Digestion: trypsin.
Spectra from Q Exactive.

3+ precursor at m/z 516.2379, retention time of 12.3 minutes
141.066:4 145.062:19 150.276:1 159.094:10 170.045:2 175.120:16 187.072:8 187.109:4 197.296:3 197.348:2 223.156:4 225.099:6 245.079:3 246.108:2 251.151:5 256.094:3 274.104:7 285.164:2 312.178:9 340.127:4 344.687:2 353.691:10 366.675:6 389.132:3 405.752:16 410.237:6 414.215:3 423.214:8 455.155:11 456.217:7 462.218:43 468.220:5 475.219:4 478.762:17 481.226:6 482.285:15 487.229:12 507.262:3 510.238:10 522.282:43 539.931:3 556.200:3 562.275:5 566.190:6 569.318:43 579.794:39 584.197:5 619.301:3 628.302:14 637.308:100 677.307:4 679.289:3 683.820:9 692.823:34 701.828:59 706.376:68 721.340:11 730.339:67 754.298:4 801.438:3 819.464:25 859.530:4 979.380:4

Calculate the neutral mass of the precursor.
First m/z − 1.00728, then × 3: 1545.692 Da.

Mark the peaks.
175.120,y1 +R
312.178,y2 +H
482.285,y4 +GI
569.318,y5 +S
285.164,y5++
706.376,y6 +H
353.691,y6++
819.464,y7 +I
410.237,y7++
478.762,y8++ +H
522.282,y9++ +S
579.794,y10++ +D
637.308,y11++ +D
701.828,y12++ +E
468.220,y12+++
730.339,y13++ +G
487.229,y13+++
145.062,b2 +SG
274.104,b3 +E
389.132,b4 +D
344.687,y6-H2O++
628.302,y11-H2O++
692.823,y12-H2O++
721.340,y13-H2O++
256.094,b3-H2O
246.108,a3
510.238,parent-H2O+++
187.072,internal GE
223.156,internal HI-CO
225.099,internal SH
245.079,internal ED
251.151,internal HI
340.127,internal DSH
455.155,internal DDSH

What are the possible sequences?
{"SGEDDSHIHSGIHR": "99%"}